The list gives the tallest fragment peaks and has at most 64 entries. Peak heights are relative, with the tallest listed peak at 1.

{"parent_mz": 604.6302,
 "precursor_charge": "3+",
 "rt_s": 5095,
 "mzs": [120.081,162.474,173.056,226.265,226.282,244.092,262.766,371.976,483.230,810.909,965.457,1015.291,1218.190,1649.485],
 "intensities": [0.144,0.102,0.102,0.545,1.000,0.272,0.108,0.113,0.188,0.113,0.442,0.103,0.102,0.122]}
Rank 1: DGALELTFPAEVC[Carbamidomethyl]PHR
Reliability: weak
Precursor neutral mass: 1810.869 Da
Peak assignments: 965.457 [y8]; 244.092 [b3]; 483.230 [y8++]; 120.081 [Imm-F]; 173.056 [b2]

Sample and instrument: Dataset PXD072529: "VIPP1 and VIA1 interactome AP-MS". The study's record names Synechocystis sp. PCC 6803 and Chlamydomonas reinhardtii. Sample details: extract: co-immunoprecipitation eluate, in-gel trypsin digest. enzyme=trypsin. MS2 fragmentation method: HCD.